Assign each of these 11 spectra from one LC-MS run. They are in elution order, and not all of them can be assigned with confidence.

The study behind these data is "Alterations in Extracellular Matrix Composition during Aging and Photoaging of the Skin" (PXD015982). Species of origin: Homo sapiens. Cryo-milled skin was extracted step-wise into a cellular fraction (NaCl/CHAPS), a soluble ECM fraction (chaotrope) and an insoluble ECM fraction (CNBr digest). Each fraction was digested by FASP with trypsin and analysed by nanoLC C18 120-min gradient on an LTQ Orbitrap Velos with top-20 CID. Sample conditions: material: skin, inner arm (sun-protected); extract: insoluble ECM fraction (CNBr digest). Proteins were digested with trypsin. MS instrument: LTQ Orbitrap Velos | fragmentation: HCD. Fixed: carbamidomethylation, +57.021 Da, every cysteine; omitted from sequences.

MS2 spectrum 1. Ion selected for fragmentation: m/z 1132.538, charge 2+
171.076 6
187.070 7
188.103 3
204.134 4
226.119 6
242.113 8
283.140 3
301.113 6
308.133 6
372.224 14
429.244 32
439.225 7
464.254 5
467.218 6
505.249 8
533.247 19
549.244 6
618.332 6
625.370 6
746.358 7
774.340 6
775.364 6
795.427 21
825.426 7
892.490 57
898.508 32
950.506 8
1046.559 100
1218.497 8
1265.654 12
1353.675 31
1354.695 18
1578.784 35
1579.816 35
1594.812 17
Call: GENGSP(ox)GAPGAP(ox)GHPGPP(ox)GPVGPAGK
Match probability: 30%
Also possible: GENGSPGAP(ox)GAP(ox)GHPGPP(ox)GPVGPAGK (5%)
The site of the modification is ambiguous.
Precursor neutral mass: 2263.061 Da
Matched peaks, assuming the first: {"P(ox)G internal": 171.076, "b2": 187.070, "y2": 204.134, "GAP internal": 226.119, "P(ox)GA internal": 242.113, "GAPG internal": 283.140, "b3": 301.113, "P(ox)GH internal": 308.133, "y4": 372.224, "y5": 429.244, "PGAP(ox)GH internal": 533.247, "y7": 625.370, "y9": 795.427, "y19++": 825.426, "y10": 892.490, "y12": 1046.559, "b14": 1218.497, "y15": 1353.675, "y18": 1578.784}

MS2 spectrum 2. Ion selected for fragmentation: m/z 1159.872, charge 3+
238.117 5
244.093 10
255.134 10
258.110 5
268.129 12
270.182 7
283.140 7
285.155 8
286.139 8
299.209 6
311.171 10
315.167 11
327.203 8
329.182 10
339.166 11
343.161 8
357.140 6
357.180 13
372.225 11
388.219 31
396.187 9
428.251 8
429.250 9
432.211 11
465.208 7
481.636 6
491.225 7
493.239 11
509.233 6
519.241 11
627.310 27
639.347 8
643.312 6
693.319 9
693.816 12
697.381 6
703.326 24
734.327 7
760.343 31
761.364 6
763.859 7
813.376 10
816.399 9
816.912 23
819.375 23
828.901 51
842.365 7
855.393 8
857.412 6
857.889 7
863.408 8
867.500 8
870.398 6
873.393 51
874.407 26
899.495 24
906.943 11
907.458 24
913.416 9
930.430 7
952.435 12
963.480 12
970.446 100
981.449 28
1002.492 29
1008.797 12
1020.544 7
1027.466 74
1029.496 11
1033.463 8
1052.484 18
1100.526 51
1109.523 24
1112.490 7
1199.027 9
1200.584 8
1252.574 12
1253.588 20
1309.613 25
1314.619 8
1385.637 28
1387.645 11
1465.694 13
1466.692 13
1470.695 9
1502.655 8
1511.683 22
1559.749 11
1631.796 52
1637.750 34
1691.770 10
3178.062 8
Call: GLVGEP(ox)GP(ox)AGSKGESGNKGEP(ox)GSAGPQGPP(ox)GPSGEEGK
Match probability: 30%
Also possible: none in contention
Precursor neutral mass: 3476.594 Da
Matched peaks: {"P(ox)GS internal": 258.110, "GPP(ox) internal": 268.129, "b3": 270.182, "GPQ internal": 283.140, "VGE internal": 286.139, "a4": 299.209, "y3-H2O": 315.167, "b4": 327.203, "y7-H2O++": 343.161, "GEP(ox)G internal": 357.140, "QGPP(ox) internal": 396.187, "PQGPP(ox) internal": 493.239, "PP(ox)GPSG internal": 509.233, "y5": 519.241, "y7": 703.326, "y8": 760.343, "b17++": 763.859, "y18++": 819.375, "y9-H2O": 855.393, "y9": 873.393, "y10-H2O": 952.435, "y10": 970.446, "y11": 1027.466, "y22++": 1033.463, "y13": 1252.574, "y27-H2O++": 1253.588, "y14": 1309.613, "y33++": 1511.683, "y18": 1637.750}

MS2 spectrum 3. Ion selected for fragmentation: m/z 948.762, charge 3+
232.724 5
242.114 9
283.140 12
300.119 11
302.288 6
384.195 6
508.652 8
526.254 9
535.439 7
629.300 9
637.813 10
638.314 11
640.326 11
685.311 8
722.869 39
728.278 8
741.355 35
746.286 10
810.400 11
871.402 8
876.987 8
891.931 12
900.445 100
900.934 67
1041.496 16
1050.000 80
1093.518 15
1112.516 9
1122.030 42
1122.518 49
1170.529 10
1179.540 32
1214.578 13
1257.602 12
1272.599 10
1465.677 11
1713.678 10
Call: GEDGKDGSP(ox)GEP(ox)GANGLP(ox)GAAGERGAP(ox)GFR
Match probability: 40%
Also possible: none in contention
Precursor neutral mass: 2843.264 Da
Matched peaks: {"P(ox)GA internal": 242.114, "P(ox)GE internal": 300.119, "y13-NH3++": 629.300, "y13++": 637.813, "y13++ 13C": 638.314, "y15++": 722.869, "y19-NH3++": 891.931, "y19++": 900.445, "y22-NH3++": 1041.496, "y22++": 1050.000, "y23++": 1093.518, "y24++": 1122.030, "y25-H2O++": 1170.529, "y25++": 1179.540, "y13-NH3": 1257.602}

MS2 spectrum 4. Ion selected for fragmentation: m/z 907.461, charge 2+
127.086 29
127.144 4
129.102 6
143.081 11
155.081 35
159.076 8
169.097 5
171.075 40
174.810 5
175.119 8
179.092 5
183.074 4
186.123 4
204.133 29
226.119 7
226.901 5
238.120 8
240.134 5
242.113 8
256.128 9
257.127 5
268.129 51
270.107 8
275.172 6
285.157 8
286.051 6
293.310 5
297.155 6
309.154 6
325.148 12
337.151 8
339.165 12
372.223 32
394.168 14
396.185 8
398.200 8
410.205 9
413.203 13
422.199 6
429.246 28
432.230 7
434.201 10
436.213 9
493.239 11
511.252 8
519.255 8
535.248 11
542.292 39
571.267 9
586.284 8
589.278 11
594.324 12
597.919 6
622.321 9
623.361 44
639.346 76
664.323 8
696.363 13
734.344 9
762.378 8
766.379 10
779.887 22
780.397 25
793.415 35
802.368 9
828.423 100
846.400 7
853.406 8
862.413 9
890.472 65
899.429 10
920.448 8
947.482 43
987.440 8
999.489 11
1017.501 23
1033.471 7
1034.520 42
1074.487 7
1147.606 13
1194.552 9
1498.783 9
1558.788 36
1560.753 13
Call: TGPP(ox)GPSGISGPPGPP(ox)GPAGK
Match probability: 55%
Also possible: TGPPGP(ox)SGISGPPGPP(ox)GPAGK (20%)
The site of the modification is ambiguous.
Precursor neutral mass: 1812.907 Da
Matched peaks, assuming the first: {"GP-CO internal": 127.086, "y1-H2O": 129.102, "P(ox)G-CO internal": 143.081, "GP internal": 155.081, "b2": 159.076, "PA internal": 169.097, "P(ox)G internal": 171.075, "y2-H2O": 186.123, "y2": 204.133, "GPA internal": 226.119, "b3-H2O": 238.120, "GPS internal": 242.113, "b3": 256.128, "GPP(ox) internal": 268.129, "y3": 275.172, "GPPG internal": 309.154, "GPP(ox)G internal": 325.148, "SGPP internal": 339.165, "y4": 372.223, "P(ox)GPAG internal": 396.185, "PGPP(ox)G internal": 422.199, "y5": 429.246, "PP(ox)GPAG internal": 493.239, "PPGPP(ox)G internal": 519.255, "y6": 542.292, "y7-NH3": 622.321, "y7": 639.346, "y8": 696.363, "b9-H2O": 762.378, "y18++": 779.887, "b9": 780.397, "y9": 793.415, "y19++": 828.423, "y10": 890.472, "y11": 947.482, "y12-NH3": 1017.501, "y12": 1034.520, "y13": 1147.606, "y18": 1558.788}

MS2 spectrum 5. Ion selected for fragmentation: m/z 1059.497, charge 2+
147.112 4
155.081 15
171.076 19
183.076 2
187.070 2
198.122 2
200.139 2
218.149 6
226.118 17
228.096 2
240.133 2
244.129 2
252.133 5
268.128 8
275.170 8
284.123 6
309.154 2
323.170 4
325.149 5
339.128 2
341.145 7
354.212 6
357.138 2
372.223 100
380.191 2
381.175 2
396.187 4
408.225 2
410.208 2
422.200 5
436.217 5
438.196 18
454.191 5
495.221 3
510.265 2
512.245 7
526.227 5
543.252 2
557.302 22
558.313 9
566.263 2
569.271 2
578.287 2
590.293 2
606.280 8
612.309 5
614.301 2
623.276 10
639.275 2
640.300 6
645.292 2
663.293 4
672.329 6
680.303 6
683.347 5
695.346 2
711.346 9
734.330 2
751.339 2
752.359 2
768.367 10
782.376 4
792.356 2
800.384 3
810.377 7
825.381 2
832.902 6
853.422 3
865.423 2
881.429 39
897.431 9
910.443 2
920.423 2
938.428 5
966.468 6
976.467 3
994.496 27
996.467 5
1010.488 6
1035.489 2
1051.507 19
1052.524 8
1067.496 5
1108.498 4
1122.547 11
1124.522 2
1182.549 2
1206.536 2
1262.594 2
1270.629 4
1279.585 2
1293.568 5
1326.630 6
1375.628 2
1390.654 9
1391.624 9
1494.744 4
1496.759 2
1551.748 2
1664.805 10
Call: GEP(ox)GPP(ox)GPAGFAGPPGADGQPGAK
Match probability: 75%
Also possible: none in contention
Precursor neutral mass: 2116.979 Da
Matched peaks: {"y1": 147.112, "GP internal": 155.081, "P(ox)G internal": 171.076, "b2": 187.070, "QP-CO internal": 198.122, "y2-H2O": 200.139, "y2": 218.149, "QP internal": 226.118, "GPP internal": 252.133, "P(ox)GP internal": 268.128, "y3": 275.170, "GPPG internal": 309.154, "AGPP internal": 323.170, "GPP(ox)G internal": 325.149, "b4-H2O": 339.128, "PGAD internal": 341.145, "y4-H2O": 354.212, "b4": 357.138, "y4": 372.223, "P(ox)GPP(ox) internal": 381.175, "P(ox)GPAG internal": 396.187, "PP(ox)GPA internal": 436.217, "P(ox)GPP(ox)G internal": 438.196, "b5": 454.191, "PPGADG internal": 495.221, "PGADGQ internal": 526.227, "P(ox)GPAGF internal": 543.252, "y6": 557.302, "y7": 672.329, "y9-H2O": 782.376, "b9": 792.356, "y9": 800.384, "y19++": 832.902, "y20++": 881.429, "y10": 897.431, "y22++": 966.468, "y11-H2O": 976.467, "y11": 994.496, "y12": 1051.507, "y13": 1122.547, "y15": 1326.630, "b16": 1375.628, "y17": 1494.744, "y18": 1551.748, "y19": 1664.805}

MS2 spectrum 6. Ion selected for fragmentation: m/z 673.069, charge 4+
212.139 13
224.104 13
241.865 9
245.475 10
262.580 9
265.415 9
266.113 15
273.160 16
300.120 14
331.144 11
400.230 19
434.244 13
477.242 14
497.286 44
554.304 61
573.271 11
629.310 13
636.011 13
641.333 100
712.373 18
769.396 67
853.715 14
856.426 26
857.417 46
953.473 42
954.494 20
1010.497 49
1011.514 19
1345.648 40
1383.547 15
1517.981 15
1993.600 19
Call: GFSGLQGPP(ox)GPPGSP(ox)GEQGPSGASGPAGPR
Match probability: 10%
Also possible: GFSGLQGPP(ox)GPP(ox)GSPGEQGPSGASGPAGPR (10%); GFSGLQGPPGPP(ox)GSP(ox)GEQGPSGASGPAGPR (10%)
The site of the modification is ambiguous.
Precursor neutral mass: 2688.247 Da
Matched peaks, assuming the first: {"P(ox)GE internal": 300.120, "b4-H2O": 331.144, "y4": 400.230, "y11++": 477.242, "y5": 497.286, "y6": 554.304, "b6-NH3": 573.271, "b7-H2O": 629.310, "y7": 641.333, "y8": 712.373, "y9": 769.396, "y10": 856.426, "b9": 857.417, "y11": 953.473, "y12": 1010.497}

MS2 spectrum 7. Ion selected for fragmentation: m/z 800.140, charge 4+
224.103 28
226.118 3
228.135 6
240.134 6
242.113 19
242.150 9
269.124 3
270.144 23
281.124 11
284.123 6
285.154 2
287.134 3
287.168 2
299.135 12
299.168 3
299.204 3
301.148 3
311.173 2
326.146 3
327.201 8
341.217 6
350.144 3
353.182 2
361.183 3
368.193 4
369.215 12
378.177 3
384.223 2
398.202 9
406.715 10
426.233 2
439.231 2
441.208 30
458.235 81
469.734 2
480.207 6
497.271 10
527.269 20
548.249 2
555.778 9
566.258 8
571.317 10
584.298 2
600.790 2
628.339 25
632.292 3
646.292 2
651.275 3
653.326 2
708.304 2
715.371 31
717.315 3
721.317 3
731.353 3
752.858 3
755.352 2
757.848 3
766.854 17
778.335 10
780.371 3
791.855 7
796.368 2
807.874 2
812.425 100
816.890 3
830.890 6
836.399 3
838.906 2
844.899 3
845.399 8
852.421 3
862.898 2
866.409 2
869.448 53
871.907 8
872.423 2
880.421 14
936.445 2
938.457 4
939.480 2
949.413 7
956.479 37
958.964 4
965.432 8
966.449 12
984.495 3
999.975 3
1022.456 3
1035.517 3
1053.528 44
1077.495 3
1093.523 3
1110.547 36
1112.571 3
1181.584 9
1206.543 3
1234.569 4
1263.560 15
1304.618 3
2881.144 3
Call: GPSGPP(ox)GPDGNKGEP(ox)GVVGAVGTAGPSGPSGLPGER
Match probability: 70%
Also possible: none in contention
Precursor neutral mass: 3196.531 Da
Matched peaks: {"b3-H2O": 224.103, "AGP internal": 226.118, "VGA internal": 228.135, "b3": 242.113, "P(ox)GV internal": 270.144, "b4-H2O": 281.124, "PGE internal": 284.123, "GAVG internal": 285.154, "y2-NH3": 287.134, "b4": 299.135, "VVGA internal": 327.201, "y3": 361.183, "P(ox)GVV internal": 369.215, "b5-H2O": 378.177, "y8-NH3++": 398.202, "y8++": 406.715, "P(ox)GVVG internal": 426.233, "y4-NH3": 441.208, "y4": 458.235, "y10-H2O++": 469.734, "PP(ox)GPD internal": 480.207, "P(ox)GVVGA internal": 497.271, "y11++": 527.269, "b7-H2O": 548.249, "y12++": 555.778, "b7": 566.258, "y5": 571.317, "y6": 628.339, "b14++": 632.292, "b16-H2O++": 708.304, "y7": 715.371, "b16++": 717.315, "b17-H2O++": 757.848, "b17++": 766.854, "b9": 778.335, "b18-NH3++": 807.874, "y8": 812.425, "b19++": 844.899, "y9-NH3": 852.421, "y9": 869.448, "b20-NH3++": 871.907, "b20++": 880.421, "y10-H2O": 938.457, "b11": 949.413, "y10": 956.479, "b23-H2O++": 999.975, "y11-H2O": 1035.517, "y11": 1053.528, "b12": 1077.495, "y12-NH3": 1093.523, "y12": 1110.547, "y13": 1181.584, "b14": 1263.560}

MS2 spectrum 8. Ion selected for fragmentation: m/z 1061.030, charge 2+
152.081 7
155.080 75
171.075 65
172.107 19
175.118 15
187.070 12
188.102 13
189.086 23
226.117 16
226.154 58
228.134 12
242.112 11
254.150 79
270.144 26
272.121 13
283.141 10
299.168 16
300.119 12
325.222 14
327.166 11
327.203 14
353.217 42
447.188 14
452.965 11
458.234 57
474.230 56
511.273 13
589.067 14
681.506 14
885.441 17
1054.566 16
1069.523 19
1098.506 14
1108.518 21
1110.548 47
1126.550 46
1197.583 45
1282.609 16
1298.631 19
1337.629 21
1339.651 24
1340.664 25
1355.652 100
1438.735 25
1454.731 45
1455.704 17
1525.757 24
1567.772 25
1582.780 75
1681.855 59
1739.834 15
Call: GEPGVVGAVGTAGPSGPSGLP(ox)GER
Match probability: 70%
Also possible: none in contention
Precursor neutral mass: 2120.045 Da
Matched peaks: {"y1": 175.118, "b2": 187.070, "AGP internal": 226.117, "VGA internal": 228.134, "GPS internal": 242.112, "PGV internal": 254.150, "P(ox)GE internal": 300.119, "TAGP internal": 327.166, "VVGA internal": 327.203, "PGVV internal": 353.217, "y4": 474.230, "y9": 885.441, "y11": 1069.523, "y12": 1126.550, "y13": 1197.583, "y14": 1298.631, "y15": 1355.652, "y16": 1454.731, "y17": 1525.757, "y18": 1582.780, "y19": 1681.855}

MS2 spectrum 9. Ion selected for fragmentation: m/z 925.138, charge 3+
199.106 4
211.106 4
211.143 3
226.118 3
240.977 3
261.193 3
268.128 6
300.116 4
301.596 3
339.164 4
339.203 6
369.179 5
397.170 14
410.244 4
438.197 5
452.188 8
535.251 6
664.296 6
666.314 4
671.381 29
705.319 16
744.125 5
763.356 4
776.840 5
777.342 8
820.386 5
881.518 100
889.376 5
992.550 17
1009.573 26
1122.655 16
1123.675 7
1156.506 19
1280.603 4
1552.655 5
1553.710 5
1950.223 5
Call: GEAGHP(ox)GP(ox)PGP(ox)PGPP(ox)GEVIQPLPIQASR
Match probability: 10%
Also possible: GEAGHP(ox)GPP(ox)GP(ox)PGP(ox)PGEVIQPLPIQASR (10%); GEAGHP(ox)GP(ox)PGPP(ox)GP(ox)PGEVIQPLPIQASR (10%)
The site of the modification is ambiguous.
Precursor neutral mass: 2772.392 Da
Matched peaks, assuming the first: {"P(ox)P internal": 211.106, "PL internal": 211.143, "QP internal": 226.118, "GP(ox)P internal": 268.128, "P(ox)GE internal": 300.116, "IQP internal": 339.203, "PP(ox)GE internal": 397.170, "P(ox)GP(ox)PG internal": 438.197, "b5": 452.188, "P(ox)PGP(ox)PG internal": 535.251, "y6": 671.381, "b17++": 776.840, "b17++ 13C": 777.342, "y8": 881.518, "b10": 889.376, "y9-NH3": 992.550, "y9": 1009.573, "y10": 1122.655, "b13": 1156.506, "b17": 1552.655}

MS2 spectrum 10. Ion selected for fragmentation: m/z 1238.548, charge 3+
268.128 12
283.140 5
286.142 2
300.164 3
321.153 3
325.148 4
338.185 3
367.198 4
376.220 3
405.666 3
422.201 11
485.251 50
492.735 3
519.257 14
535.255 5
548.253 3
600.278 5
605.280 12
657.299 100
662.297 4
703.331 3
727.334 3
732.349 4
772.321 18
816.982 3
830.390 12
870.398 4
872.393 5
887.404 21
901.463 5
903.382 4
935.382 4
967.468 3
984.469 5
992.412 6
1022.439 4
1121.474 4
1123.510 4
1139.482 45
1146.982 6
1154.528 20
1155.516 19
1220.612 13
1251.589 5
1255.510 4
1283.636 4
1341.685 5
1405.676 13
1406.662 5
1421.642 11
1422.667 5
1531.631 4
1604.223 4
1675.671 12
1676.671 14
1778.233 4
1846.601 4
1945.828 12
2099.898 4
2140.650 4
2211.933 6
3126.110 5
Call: GPQGHQGPAGPP(ox)GPPGPP(ox)GPP(ox)GVSGGGYDFGYDGDFYR
Match probability: 55%
Also possible: GPQGHQGPAGPP(ox)GPP(ox)GPP(ox)GPPGVSGGGYDFGYDGDFYR (10%)
The site of the modification is ambiguous.
Precursor neutral mass: 3712.622 Da
Matched peaks, assuming the first: {"GPP(ox) internal": 268.128, "b3": 283.140, "y2-NH3": 321.153, "GPP(ox)G internal": 325.148, "y2": 338.185, "PP(ox)GV internal": 367.198, "P(ox)GPPG internal": 422.201, "y3": 485.251, "b11++": 492.735, "PP(ox)GPPG internal": 519.257, "PP(ox)GPP(ox)G internal": 535.255, "y4": 600.278, "b6": 605.280, "y5": 657.299, "b7": 662.297, "b16++": 703.331, "y6": 772.321, "b9": 830.390, "b10-NH3": 870.398, "b10": 887.404, "y7": 935.382, "b11": 984.469, "y8": 992.412, "y9-H2O": 1121.474, "y9": 1139.482, "b13": 1154.528, "b14": 1251.589, "b16": 1405.676, "y13": 1531.631, "y15": 1675.671, "y15 13C": 1676.671, "y21": 2211.933}

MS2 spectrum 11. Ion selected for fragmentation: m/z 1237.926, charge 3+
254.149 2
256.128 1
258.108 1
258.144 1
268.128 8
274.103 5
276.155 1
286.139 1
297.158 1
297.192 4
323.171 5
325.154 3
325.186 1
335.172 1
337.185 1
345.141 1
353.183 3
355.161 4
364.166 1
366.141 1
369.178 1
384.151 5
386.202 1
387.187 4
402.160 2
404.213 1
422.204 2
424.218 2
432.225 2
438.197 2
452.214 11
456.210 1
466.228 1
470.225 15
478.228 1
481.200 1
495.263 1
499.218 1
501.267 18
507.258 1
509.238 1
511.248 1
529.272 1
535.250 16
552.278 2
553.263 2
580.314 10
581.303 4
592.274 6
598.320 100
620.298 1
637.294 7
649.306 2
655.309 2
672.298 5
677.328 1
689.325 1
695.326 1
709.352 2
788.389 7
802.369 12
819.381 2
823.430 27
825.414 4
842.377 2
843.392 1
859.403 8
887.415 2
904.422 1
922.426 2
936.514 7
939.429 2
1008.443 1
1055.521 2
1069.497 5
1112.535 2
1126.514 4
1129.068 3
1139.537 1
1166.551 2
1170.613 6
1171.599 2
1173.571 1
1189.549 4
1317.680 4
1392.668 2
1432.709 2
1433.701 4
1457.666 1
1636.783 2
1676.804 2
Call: TGDAGPVGPP(ox)GP(ox)PGP(ox)P(ox)GPPGPPSAGFDFSFLPQPPQEK
Match probability: 10%
Also possible: TGDAGPVGP(ox)PGPP(ox)GP(ox)P(ox)GPPGPPSAGFDFSFLPQPPQEK (10%); TGDAGPVGP(ox)PGP(ox)PGPP(ox)GPP(ox)GPPSAGFDFSFLPQPPQEK (10%)
The site of the modification is ambiguous.
Precursor neutral mass: 3710.756 Da
Matched peaks, assuming the first: {"GPV internal": 254.149, "PSA internal": 256.128, "QE internal": 258.108, "y2-H2O": 258.144, "GPP(ox) internal": 268.128, "b3": 274.103, "y2": 276.155, "PQP internal": 323.171, "AGPV internal": 325.186, "b4": 345.141, "PPSA internal": 353.183, "PQE internal": 355.161, "b5-H2O": 384.151, "y3-H2O": 386.202, "y3-NH3": 387.187, "b5": 402.160, "y3": 404.213, "P(ox)GPPG internal": 422.204, "P(ox)GP(ox)PG internal": 438.197, "PPQE internal": 452.214, "PP(ox)GP(ox)P internal": 478.228, "b6-H2O": 481.200, "FSFL internal": 495.263, "b6": 499.218, "y4": 501.267, "PGPPSA internal": 507.258, "PP(ox)GP(ox)PG internal": 535.250, "y5-H2O": 580.314, "y5": 598.320, "b8-H2O": 637.294, "b8": 655.309, "PQPPQE internal": 677.328, "y6-NH3": 709.352, "y7": 823.430, "b11-H2O": 904.422, "b11": 922.426, "y8": 936.514, "y10": 1170.613, "b14": 1189.549, "y11": 1317.680, "y12": 1432.709, "y14": 1636.783}